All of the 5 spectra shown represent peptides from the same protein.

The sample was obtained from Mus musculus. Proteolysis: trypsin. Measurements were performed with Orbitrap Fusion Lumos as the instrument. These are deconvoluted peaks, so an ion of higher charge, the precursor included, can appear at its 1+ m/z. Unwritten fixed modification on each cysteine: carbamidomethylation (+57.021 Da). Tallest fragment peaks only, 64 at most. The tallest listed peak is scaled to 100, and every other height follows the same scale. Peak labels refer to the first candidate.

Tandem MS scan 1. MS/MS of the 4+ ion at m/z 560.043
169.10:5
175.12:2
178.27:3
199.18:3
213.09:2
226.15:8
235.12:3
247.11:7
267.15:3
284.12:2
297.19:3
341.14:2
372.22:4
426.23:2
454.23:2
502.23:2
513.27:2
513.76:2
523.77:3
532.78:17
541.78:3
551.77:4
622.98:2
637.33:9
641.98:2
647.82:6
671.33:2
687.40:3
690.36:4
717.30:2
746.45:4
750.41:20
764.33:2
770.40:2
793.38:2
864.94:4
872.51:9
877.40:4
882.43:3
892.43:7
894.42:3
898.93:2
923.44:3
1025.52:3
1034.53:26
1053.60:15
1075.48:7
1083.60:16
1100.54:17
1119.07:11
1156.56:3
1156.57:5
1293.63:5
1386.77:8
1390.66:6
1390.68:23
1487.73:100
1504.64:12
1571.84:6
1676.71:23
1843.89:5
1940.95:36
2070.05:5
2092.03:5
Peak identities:
mz,ion
372.22,y3
426.23,y7 2+
1025.52,y9
513.27,y9 2+
1156.57,y10
1293.63,y11
1390.68,y12
1487.73,y13
864.94,y16 2+
1843.89,y17
1940.95,y18
690.36,y19 3+
169.10,b2
297.19,b3
637.33,b7
750.41,b8
532.78,b11-NH3 2+
1119.07,p 2+
213.09,PD internal
226.15,PK internal
235.12,PH internal
284.12,PDA internal
341.14,PDAG internal
454.23,PDAGL internal
Best candidate: APKPDAGLPPHMSSRPPEPQK [very strong]

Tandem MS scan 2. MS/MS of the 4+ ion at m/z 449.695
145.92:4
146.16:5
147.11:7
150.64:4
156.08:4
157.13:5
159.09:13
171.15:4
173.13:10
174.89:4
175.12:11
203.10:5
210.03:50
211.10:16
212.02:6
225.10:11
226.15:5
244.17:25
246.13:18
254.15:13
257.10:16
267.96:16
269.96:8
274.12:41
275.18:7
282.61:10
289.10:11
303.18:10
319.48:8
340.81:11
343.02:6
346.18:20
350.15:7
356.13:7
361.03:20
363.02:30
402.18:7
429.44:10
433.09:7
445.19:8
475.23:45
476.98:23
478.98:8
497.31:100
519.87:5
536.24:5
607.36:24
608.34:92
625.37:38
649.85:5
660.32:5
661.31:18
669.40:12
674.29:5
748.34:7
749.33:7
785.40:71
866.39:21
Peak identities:
mz,ion
175.12,y1
346.18,y3
475.23,y4
661.31,y5
748.34,y6
674.29,y11 2+
225.10,b2
282.61,b5 2+
356.13,b6 2+
350.15,b9 3+
445.19,p-H2O 4+
159.09,imm W
Best candidate: HSSHDM(+15.99)LSHSWEGNR [very strong]

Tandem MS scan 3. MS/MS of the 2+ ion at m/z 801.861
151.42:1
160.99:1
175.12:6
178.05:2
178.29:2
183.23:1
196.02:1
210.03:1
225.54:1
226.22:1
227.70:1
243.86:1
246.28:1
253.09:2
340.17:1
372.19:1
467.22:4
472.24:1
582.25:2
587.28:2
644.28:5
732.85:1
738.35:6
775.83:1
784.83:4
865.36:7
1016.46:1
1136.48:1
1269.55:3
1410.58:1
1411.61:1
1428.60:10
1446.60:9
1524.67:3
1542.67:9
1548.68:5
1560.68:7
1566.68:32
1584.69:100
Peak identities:
mz,ion
175.12,y1
467.22,y3
582.25,y4
738.35,y5
1016.46,y7
644.28,y9 2+
587.28,b5
865.36,b7
1136.48,b9
1428.60,b11
1269.55,y9-H2O
1410.58,b11-H2O
Best candidate: SIDRDYDRDYER [very strong]

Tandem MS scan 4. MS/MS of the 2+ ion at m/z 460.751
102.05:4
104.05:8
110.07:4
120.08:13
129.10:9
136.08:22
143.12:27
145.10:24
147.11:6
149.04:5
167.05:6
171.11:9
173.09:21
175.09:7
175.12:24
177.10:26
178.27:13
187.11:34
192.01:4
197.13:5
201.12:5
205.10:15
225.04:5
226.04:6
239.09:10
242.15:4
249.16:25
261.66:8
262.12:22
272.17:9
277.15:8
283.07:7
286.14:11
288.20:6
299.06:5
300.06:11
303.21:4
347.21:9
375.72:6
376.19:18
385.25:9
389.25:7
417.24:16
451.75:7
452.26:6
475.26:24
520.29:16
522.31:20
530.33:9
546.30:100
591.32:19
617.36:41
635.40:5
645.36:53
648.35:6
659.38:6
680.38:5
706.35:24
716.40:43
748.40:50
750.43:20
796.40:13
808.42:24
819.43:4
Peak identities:
mz,ion
175.12,y1
376.19,y4
475.26,y5
546.30,y6
659.38,y7
716.40,y8
205.10,b2
262.12,b3
177.10,a2
451.75,p-H2O 2+
242.15,GIA internal
120.08,imm F
Best candidate: GFGIAVSGGR [very strong]

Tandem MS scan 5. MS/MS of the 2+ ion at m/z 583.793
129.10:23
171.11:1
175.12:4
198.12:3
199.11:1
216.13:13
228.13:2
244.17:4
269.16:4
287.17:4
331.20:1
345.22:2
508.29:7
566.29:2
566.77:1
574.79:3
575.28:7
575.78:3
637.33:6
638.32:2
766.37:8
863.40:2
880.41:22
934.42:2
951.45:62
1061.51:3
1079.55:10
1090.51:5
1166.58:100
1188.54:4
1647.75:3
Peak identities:
mz,ion
175.12,y1
345.22,y3
508.29,y4
637.33,y5
766.37,y6
880.41,y7
951.45,y8
1079.55,y9
216.13,b2
287.17,b3
934.42,y8-NH3
198.12,b2-H2O
199.11,b2-NH3
269.16,b3-H2O
574.79,p-H2O 2+
575.28,p-NH3 2+
1166.58,p
171.11,GL internal
Best candidate: SKANEEYGLR [very strong]

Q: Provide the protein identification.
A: Tight junction protein 2 (Tjp2, Q9Z0U1).

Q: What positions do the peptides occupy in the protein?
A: GFGIAVSGGR (20-29), HSSHDMLSHSWEGNR (138-152), SIDRDYDRDYER (213-224), SKANEEYGLR (293-302), APKPDAGLPPHMSSRPPEPQK (1101-1121).

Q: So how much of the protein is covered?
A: Coverage: 68 of 1167 residues, 6%.